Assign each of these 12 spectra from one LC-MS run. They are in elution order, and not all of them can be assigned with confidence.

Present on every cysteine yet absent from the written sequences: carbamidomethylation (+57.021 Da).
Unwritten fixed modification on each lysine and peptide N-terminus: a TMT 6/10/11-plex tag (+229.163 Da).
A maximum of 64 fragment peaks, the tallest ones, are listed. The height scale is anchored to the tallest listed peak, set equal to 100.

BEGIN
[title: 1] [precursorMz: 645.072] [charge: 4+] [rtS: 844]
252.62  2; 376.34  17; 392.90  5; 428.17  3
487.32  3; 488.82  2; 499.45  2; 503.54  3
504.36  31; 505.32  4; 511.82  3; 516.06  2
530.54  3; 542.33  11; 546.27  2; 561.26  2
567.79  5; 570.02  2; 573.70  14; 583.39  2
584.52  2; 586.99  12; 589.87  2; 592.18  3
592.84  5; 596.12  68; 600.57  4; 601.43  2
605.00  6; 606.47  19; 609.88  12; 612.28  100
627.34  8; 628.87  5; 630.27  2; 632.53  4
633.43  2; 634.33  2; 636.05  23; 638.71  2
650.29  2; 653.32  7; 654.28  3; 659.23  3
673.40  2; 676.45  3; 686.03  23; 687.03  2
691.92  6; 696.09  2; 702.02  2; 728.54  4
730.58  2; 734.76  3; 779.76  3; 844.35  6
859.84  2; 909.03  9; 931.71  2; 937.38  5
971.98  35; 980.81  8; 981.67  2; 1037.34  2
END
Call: KNSSTDQGS[+79.9663]DEEGSLQK (confidence 85%) or KNSS[+79.9663]TDQGSDEEGSLQK (confidence 5%) or KNSST[+79.9663]DQGSDEEGSLQK (confidence 5%)
Modified residues: phosphorylation on S9; Calculated mass: 2576.2576 Da; Matched intensity: 21%; Source protein: General transcription factor 3C polypeptide 1 (GTF3C1, Q12789); Measured neutral mass: 2576.259 Da
Interpreted peaks, taking the likeliest candidate: b14-18^2+ = 971.98; y2 = 504.36; y1 = 376.34; b12^2+ = 909.03; b14^2+ = 980.81; y8^2+ = 567.79; y2 13C = 505.32; y2-17 = 487.32; b12-98^2+ = 859.84

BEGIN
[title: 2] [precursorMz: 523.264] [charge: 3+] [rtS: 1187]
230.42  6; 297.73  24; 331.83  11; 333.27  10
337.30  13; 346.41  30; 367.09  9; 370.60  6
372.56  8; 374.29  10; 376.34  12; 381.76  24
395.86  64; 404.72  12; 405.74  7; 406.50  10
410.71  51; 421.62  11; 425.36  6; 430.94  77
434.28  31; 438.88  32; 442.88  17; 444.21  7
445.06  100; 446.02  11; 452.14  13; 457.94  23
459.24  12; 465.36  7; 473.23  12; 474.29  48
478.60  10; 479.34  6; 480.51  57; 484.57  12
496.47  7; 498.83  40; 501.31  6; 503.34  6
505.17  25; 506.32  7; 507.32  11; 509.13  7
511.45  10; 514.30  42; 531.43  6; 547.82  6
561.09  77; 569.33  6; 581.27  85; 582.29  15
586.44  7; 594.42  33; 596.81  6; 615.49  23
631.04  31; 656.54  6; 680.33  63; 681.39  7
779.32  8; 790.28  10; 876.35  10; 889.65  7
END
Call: HSAS[+79.9663]PVVFTSAR (confidence 90%) or HS[+79.9663]ASPVVFTSAR (confidence 5%)
Modified residues: phosphorylation on S4; Calculated mass: 1566.7758 Da; Matched intensity: 39%; Source protein: Signal-induced proliferation-associated 1-like protein 1 (SIPA1L1, O43166); Measured neutral mass: 1566.770 Da
Interpreted peaks, taking the likeliest candidate: b6^2+ or b7-98^2+ = 445.06; y5 = 581.27; b6-98^2+ = 395.86; y6 = 680.33; b4-98 = 594.42; y8^2+ = 438.88; y4 = 434.28; b4-98^2+ = 297.73; y5 13C = 582.29; y9-98^2+ = 473.23; y6-18^2+ = 331.83; b3-18 = 507.32; y8 = 876.35; y3 = 333.27; b1 = 367.09; y7 = 779.32; y6 13C = 681.39; b9-98^2+ = 569.33

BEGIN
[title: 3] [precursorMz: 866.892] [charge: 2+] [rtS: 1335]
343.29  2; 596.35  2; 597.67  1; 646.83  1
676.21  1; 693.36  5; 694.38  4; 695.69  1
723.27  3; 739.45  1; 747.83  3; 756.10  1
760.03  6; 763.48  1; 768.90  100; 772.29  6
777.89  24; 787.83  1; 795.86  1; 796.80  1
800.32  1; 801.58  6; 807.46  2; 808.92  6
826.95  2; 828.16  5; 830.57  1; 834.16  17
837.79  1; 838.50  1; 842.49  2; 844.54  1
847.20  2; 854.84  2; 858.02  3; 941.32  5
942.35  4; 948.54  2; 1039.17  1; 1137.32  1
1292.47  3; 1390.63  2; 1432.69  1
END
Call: IPRPSVS[+79.9663]QGCS[+79.9663]R (confidence 65%) or IPRPS[+79.9663]VSQGCS[+79.9663]R (confidence 20%)
Source protein: CLIP-associating protein 2 (CLASP2, O75122); Measured neutral mass: 1731.769 Da
Interpreted peaks, taking the likeliest candidate: b4 = 693.36; prec-18^2+ = 858.02; y11-98 = 1292.47; b1 = 343.29; b3 = 596.35; y11 = 1390.63; b7-98 = 948.54

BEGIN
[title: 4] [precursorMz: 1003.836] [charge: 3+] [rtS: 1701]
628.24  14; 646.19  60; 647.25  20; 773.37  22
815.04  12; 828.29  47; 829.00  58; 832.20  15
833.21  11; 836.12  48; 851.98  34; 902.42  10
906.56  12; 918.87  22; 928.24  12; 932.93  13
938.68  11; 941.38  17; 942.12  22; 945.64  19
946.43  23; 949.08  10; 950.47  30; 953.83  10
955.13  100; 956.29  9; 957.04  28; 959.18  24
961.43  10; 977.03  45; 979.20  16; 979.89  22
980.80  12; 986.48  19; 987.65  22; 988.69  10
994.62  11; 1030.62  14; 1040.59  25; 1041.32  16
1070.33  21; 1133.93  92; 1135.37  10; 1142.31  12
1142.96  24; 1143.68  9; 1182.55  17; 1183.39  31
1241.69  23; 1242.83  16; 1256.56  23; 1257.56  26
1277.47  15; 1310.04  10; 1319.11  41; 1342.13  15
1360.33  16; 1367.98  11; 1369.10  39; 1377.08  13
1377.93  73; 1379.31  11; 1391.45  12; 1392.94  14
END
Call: EGKPEIEGKPES[+79.9663]EGEPGSETR (confidence 99%)
Modified residues: phosphorylation on S12; Calculated mass: 3008.4948 Da; Matched intensity: 39%; Source protein: Transcription elongation factor A protein-like 4 (TCEAL4, Q96EI5); Measured neutral mass: 3008.486 Da
Interpreted peaks: b15-98^2+ = 1133.93; y6 = 646.19; b9^2+ = 829.00; y14-98^2+ = 836.12; b19-98^2+ = 1319.11; b20-98^2+ = 1369.10; y16-98^2+ = 957.04; y11 = 1257.56; b13-98^2+ = 1040.59; b7 = 1241.69; b3 = 773.37; y17^2+ or y18-98^2+ = 1070.33; y6 13C = 647.25; b15^2+ or b16-98^2+ = 1182.55; b7 13C = 1242.83; y8 = 832.20; y6-18 or b11^3+ = 628.24; b19^2+ = 1367.98; y9 = 961.43

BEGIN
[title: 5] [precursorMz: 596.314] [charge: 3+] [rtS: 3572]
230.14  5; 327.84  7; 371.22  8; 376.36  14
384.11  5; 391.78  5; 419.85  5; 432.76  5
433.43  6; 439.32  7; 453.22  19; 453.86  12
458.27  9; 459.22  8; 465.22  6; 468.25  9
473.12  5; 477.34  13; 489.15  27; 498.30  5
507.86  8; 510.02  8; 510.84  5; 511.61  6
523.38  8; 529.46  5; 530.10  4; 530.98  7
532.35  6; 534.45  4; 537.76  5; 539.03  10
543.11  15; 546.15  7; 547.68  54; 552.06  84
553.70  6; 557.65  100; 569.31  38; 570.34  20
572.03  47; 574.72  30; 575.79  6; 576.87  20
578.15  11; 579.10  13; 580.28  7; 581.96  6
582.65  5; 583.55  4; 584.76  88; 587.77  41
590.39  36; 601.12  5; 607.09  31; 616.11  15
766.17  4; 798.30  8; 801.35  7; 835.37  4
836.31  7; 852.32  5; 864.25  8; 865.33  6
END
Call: IDVPPTANT[+79.9663]PTPVR (confidence 85%) or IDVPPT[+79.9663]ANTPTPVR (confidence 5%)
Modified residues: phosphorylation on T9; Calculated mass: 1785.9229 Da; Matched intensity: 15%; Source protein: Arf-GAP with GTPase, ANK repeat and PH domain-containing protein 1 (AGAP1, Q9UPQ3); Measured neutral mass: 1785.920 Da
Interpreted peaks, taking the likeliest candidate: y5 = 569.31; prec-18^3+ = 590.39; b7-18^2+ = 453.22; y11^2+ = 616.11; b2 = 458.27; y8^2+ = 468.25; y3 = 371.22; y7 = 864.25; y7^2+ = 432.76

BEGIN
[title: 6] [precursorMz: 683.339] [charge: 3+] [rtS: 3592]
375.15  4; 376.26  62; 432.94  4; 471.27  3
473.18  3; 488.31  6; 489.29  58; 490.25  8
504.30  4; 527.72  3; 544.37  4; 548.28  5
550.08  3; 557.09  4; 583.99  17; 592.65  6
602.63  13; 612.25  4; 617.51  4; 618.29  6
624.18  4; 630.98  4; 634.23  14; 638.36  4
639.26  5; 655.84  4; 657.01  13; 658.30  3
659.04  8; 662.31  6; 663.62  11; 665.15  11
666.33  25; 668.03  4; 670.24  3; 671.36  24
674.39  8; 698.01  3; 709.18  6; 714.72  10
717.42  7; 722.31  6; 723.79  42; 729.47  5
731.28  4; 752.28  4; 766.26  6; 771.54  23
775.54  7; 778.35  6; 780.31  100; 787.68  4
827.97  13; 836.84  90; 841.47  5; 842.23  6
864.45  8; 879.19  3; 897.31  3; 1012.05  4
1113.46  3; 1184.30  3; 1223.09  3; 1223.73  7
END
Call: SS[+79.9663]PQSTDTAM[+15.9949]DLLK (confidence 85%) or S[+79.9663]SPQSTDTAM[+15.9949]DLLK (confidence 10%)
Modified residues: phosphorylation on S2 and oxidation on M10; Calculated mass: 2046.9950 Da; Matched intensity: 65%; Source protein: HMG domain-containing protein 4 (HMGXB4, Q9UGU5); Measured neutral mass: 2046.995 Da
Interpreted peaks, taking the likeliest candidate: b12^2+ = 780.31; b13^2+ = 836.84; y1 = 376.26; y2 = 489.29; b11^2+ = 723.79; b10^2+ = 666.33; b12-18^2+ = 771.54; b9-18^2+ = 583.99; b13-18^2+ = 827.97; b11-18^2+ = 714.72; y5 = 864.45; y2 13C = 490.25; y4 = 717.42; b4 = 709.18; b5-18 = 778.35; b12-98^2+ = 731.28; b6 = 897.31; y2-18 = 471.27; b8 = 1113.46

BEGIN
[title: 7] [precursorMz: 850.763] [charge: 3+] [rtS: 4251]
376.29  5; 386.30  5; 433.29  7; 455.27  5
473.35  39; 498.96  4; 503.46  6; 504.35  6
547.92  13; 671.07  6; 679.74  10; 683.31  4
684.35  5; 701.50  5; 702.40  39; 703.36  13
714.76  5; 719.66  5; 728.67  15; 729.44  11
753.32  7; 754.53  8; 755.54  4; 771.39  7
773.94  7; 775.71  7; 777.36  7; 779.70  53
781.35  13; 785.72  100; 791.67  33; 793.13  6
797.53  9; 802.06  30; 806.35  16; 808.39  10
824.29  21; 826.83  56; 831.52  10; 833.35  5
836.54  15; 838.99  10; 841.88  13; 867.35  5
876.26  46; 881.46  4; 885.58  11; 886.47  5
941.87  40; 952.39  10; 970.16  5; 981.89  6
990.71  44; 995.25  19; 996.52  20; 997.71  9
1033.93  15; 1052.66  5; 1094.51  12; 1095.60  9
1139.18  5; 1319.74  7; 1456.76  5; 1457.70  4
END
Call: SSS[+79.9663]PLPTVQLHPQS[+79.9663]PTAGK (confidence 55%) or SS[+79.9663]SPLPTVQLHPQS[+79.9663]PTAGK (confidence 30%) or S[+79.9663]SSPLPTVQLHPQS[+79.9663]PTAGK (confidence 15%)
Source protein: Protocadherin-7 (PCDH7, O60245); Measured neutral mass: 2549.267 Da
Interpreted peaks, taking the likeliest candidate: b14-98^2+ = 876.26; y16^2+ = 990.71; y15^2+ = 941.87; y5 = 702.40; b3-98 = 473.35; y8-98 = 996.52; y14-98^2+ = 836.54; b12-98^2+ or b11^2+ = 728.67; b13^2+ = 841.88; y5 13C = 703.36; y8^2+ = 547.92; b5 = 781.35; y8 = 1094.51; y14^2+ = 885.58; b11-98^2+ = 679.74; y8 13C = 1095.60; y8-98 13C = 997.71; y2 = 433.29; y6-98 = 771.39; a5 = 753.32; b10 = 1319.74; y5-18 = 684.35; b11 = 1456.76; b7-98 = 881.46; y8-98^2+ = 498.96; b5-98 = 683.31; b11 13C = 1457.70

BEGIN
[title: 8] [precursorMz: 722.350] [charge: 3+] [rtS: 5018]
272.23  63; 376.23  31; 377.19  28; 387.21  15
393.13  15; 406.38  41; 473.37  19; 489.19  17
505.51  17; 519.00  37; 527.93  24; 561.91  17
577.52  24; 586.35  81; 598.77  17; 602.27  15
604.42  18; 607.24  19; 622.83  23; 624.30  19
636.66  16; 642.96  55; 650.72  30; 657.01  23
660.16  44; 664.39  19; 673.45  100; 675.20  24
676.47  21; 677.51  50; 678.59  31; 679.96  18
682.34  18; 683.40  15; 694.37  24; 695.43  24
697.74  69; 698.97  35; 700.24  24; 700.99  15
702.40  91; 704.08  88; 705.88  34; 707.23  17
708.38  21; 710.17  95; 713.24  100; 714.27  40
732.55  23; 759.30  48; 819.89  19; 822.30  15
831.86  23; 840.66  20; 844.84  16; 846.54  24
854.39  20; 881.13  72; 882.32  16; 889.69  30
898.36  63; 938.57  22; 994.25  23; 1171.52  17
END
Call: FPPSTPSEVLS[+79.9663]PTEDPR (confidence 99%)
Modified residues: phosphorylation on S11; Calculated mass: 2164.0292 Da; Matched intensity: 32%; Source protein: ETS domain-containing transcription factor ERF (ERF, P50548); Measured neutral mass: 2164.028 Da
Interpreted peaks: y12^2+ = 704.08; b9^2+ = 586.35; y7 = 881.13; y2 = 272.23; b15-98^2+ = 898.36; b10^2+ = 642.96; b11-98^2+ = 677.51; b5 = 759.30; b14^2+ = 889.69; b8-18^2+ = 527.93; y15^2+ = 846.54; y8 = 994.25; b15-18^2+ = 938.57; b9 = 1171.52; y7 13C = 882.32; y3 = 387.21

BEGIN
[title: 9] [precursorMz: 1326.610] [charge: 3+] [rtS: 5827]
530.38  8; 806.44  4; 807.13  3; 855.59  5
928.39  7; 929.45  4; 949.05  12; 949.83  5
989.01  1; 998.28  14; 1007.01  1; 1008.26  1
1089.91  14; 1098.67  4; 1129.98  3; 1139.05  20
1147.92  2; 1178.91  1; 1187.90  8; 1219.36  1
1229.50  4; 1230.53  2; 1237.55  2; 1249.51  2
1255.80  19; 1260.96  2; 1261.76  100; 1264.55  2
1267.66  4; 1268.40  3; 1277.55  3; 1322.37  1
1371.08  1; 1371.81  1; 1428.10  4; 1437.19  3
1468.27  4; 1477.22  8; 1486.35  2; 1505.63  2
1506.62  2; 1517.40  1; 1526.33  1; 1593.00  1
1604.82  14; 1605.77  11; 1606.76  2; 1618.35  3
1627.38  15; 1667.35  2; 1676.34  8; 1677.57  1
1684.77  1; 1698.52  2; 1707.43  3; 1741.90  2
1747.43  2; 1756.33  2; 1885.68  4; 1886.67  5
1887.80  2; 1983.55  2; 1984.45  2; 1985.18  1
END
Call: ASPITNDGEDEFVPS[+79.9663]DGLDKDEYTFS[+79.9663]PGK (confidence 90%) or ASPITNDGEDEFVPS[+79.9663]DGLDKDEYT[+79.9663]FSPGK (confidence 5%)
Modified residues: phosphorylation on S15 and phosphorylation on S26; Calculated mass: 3976.8153 Da; Matched intensity: 59%; Source protein: DNA topoisomerase 2-beta (TOP2B, Q02880); Measured neutral mass: 3976.808 Da
Interpreted peaks, taking the likeliest candidate: y18-98^2+ = 1261.76; y15^2+ = 1139.05; y15-98^2+ = 1089.91; y13^2+ = 998.28; b13 = 1604.82; y13-98^2+ = 949.05; b13 13C = 1605.77; y3 = 530.38; y10^2+ = 855.59; b16-98 13C = 1886.67; y10-98^2+ = 806.44; b16-98 = 1885.68; b23-98^2+ = 1468.27; b10 = 1229.50; y15-18^2+ = 1129.98; b10 13C = 1230.53

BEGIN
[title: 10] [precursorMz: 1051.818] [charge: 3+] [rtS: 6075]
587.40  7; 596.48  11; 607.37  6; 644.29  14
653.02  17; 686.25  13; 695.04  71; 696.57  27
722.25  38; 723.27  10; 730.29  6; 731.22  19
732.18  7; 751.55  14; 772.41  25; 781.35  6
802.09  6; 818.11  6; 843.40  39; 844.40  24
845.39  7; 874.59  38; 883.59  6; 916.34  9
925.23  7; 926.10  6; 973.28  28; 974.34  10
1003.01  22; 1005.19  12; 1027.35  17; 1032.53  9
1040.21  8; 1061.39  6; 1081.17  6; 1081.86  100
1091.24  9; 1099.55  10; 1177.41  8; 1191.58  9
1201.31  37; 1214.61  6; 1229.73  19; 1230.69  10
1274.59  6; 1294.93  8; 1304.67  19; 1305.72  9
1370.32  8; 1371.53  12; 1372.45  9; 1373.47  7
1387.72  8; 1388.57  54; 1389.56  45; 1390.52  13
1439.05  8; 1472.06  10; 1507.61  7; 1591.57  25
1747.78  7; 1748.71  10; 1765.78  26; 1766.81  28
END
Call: S[+79.9663]PLDPDSGLLSCTLPNGFGGQSGPEGER (confidence 90%)
Modified residues: phosphorylation on S1; Calculated mass: 3152.4325 Da; Matched intensity: 58%; Source protein: Sentrin-specific protease 3 (SENP3, Q9H4L4); Measured neutral mass: 3152.432 Da
Interpreted peaks: b18-18^2+ = 1081.86; y14^2+ = 695.04; y14 = 1388.57; y14 13C = 1389.56; b4 = 722.25; b14-18^2+ = 874.59; b14 13C = 1766.81; b14 = 1765.78; y7 = 731.22; b10 = 1304.67; b10^2+ = 653.02; y6 = 644.29; y15^2+ = 751.55; y14-17^2+ or y14-18^2+ = 686.25; y14-17 = 1371.53; b9^2+ = 596.48; b4 13C = 723.27; y9 = 916.34; b9 = 1191.58; b10 13C = 1305.72; y14-17 13C = 1372.45; b18^2+ = 1091.24; y27-18^2+ = 1370.32; y12 = 1177.41; y7 13C = 732.18; b14-18 = 1747.78; y18^2+ = 925.23; y16^2+ = 802.09; b3 = 607.37; b8-17 = 1061.39

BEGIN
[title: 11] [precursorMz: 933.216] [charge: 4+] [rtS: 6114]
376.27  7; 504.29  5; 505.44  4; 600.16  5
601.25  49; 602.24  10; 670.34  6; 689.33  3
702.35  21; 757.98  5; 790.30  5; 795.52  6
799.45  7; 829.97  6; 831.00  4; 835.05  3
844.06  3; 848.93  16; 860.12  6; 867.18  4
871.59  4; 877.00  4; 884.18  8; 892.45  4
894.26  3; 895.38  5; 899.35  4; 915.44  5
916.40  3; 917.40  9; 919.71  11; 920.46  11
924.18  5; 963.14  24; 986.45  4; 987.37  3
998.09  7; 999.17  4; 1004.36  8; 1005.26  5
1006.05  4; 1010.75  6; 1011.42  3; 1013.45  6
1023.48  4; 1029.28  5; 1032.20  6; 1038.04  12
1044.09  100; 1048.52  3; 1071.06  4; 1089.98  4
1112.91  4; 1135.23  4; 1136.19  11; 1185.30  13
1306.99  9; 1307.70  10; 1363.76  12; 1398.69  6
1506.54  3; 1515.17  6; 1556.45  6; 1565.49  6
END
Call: IEKLS[+79.9663]DDEEVDITDEVDELSSQTPQK (confidence 98%)
Modified residues: phosphorylation on S5; Calculated mass: 3728.8377 Da; Matched intensity: 40%; Source protein: Deubiquitinase MYSM1 (MYSM1, Q5VVJ2); Measured neutral mass: 3728.835 Da
Interpreted peaks: y3 = 601.25; b12^2+ = 963.14; y4 = 702.35; b10^2+ = 848.93; b16^2+ = 1185.30; b19^2+ = 1363.76; b16-98^2+ = 1136.19; y3 13C = 602.24; y6 = 917.40; b18^2+ = 1306.99; y1 = 376.27; b13^2+ = 1013.45; b7^2+ = 670.34; y12^2+ = 795.52; y2 = 504.29; y7-18 = 986.45; b14^2+ = 1071.06; y6-18 = 899.35; b5-98 = 1011.42; y7-18 13C = 987.37

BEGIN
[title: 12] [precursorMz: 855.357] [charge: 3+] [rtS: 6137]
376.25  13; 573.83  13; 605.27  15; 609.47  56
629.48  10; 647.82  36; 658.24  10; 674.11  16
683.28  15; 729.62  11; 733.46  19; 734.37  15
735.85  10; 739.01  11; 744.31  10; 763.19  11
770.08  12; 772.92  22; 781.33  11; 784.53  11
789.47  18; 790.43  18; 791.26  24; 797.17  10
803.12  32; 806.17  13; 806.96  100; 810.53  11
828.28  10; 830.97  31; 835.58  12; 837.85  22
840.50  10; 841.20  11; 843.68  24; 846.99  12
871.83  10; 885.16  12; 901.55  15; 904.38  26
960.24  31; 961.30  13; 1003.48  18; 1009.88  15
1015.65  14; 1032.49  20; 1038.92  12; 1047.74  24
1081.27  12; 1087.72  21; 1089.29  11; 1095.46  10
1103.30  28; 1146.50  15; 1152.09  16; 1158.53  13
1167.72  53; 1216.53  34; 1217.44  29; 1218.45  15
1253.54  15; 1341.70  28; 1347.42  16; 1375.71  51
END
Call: FVEWLQNAEEESES[+79.9663]EGEEN (confidence 70%) or FVEWLQNAEEES[+79.9663]ESEGEEN (confidence 15%)
Source protein: eIF5-mimic protein 1 (BZW2, Q9Y6E2); Measured neutral mass: 2563.049 Da
Interpreted peaks, taking the likeliest candidate: b8^2+ = 609.47; b18-98^2+ = 1167.72; b18^2+ = 1216.53; b11^2+ = 803.12; y8 = 960.24; b5 = 904.38; b4 = 791.26; b16^2+ = 1087.72; b6 = 1032.49; y11 = 1347.42; b17^2+ = 1152.09; b7 = 1146.50; b3 = 605.27; b15-98^2+ = 1009.88; y8 13C = 961.30; y9 = 1089.29; y6 = 744.31

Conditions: Species: Homo sapiens. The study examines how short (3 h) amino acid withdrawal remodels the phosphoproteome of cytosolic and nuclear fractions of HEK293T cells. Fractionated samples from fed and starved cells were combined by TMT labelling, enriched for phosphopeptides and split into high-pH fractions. The sample: strain: HEK293T; material: cells; extract: phosphopeptide enrichment (Fe-NTA); fraction: 5. Proteolysis was carried out with trypsin. Instrument: Orbitrap Fusion Lumos; fragmentation: CID. Fragment tolerance: 0.5 m/z.